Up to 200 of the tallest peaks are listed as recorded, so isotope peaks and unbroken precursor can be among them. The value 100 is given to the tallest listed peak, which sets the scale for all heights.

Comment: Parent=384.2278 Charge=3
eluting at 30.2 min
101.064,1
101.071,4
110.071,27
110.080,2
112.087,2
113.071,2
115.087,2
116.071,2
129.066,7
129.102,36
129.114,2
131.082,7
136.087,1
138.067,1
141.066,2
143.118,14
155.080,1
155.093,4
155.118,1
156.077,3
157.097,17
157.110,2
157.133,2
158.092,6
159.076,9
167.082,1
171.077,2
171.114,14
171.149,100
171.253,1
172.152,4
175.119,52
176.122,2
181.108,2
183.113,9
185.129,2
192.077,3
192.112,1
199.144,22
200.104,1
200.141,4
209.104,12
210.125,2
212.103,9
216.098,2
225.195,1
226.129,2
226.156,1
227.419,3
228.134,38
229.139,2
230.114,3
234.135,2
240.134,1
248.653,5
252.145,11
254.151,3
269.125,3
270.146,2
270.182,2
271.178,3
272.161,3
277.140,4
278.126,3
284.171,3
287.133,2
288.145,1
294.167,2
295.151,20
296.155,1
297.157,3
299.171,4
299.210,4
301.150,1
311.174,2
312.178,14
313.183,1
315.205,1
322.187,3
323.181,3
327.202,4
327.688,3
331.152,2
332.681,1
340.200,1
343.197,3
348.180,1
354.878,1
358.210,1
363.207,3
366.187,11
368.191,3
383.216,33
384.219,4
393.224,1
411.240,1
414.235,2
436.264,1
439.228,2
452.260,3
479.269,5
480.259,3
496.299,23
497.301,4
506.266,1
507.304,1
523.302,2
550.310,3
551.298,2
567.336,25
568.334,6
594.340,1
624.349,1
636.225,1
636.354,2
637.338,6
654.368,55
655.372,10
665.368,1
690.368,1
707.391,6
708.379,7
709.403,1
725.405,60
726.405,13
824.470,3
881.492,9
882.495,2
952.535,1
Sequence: VVAGVASALAHR
Confidence in the match: 99%
Modifications: none
Calculated monoisotopic mass: 1149.6618 Da
Mass error: -0.2 ppm
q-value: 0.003
Measured neutral mass: 1149.662 Da
Identified fragments:
int AG-CO: 101.071
Imm-H: 110.071
Imm-R-NH3: 112.087
int AG: 129.066
int GV-CO: 129.102
Imm-R: 129.114
int AS-CO: 131.082
int AS-H2O: 141.066
int VA-CO: 143.118
int GV: 157.097
y1-H2O: 157.110
int AL-CO: 157.133
y1-NH3: 158.092
int AS: 159.076
int VA: 171.114
a2: 171.149
a2 isotope: 172.152
y1: 175.119
y1 isotope: 176.122
int AH-CO: 181.108
int AL: 185.129
y3 2+: 192.112
b2: 199.144
int AH: 209.104
int ASA-H2O: 212.103
int VAG: 228.134
int VAG isotope: 229.139
int ASA: 230.114
y4 2+: 248.653
int SAL-H2O: 254.151
b3: 270.182
int SAL: 272.161
y5 2+: 284.171
y2-H2O: 294.167
y2-NH3: 295.151
y2-NH3 isotope: 296.155
int AGVA: 299.171
a4: 299.210
y2: 312.178
y2 isotope: 313.183
int LAH: 322.187
b4: 327.202
y6 2+: 327.688
int ASAL: 343.197
y7 2+: 363.207
y3-NH3: 366.187
int ALAH: 393.224
y4-NH3: 479.269
y4: 496.299
y4 isotope: 497.301
y5-NH3: 550.310
y5: 567.336
y6-H2O: 636.354
y6-NH3: 637.338
y6: 654.368
y6 isotope: 655.372
y7-H2O: 707.391
y7-NH3: 708.379
y7: 725.405
y7 isotope: 726.405
y8: 824.470
y9: 881.492
y9 isotope: 882.495
y10: 952.535

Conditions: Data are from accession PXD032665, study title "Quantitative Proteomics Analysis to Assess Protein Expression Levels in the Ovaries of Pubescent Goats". Origin (species): Capra hircus. Conditions of this sample: strain: Anhui white goat; material: ovary; itraq mix: prepubertal and pubertal ovaries. The peptides result from digestion with trypsin. The instrument was Q Exactive HF.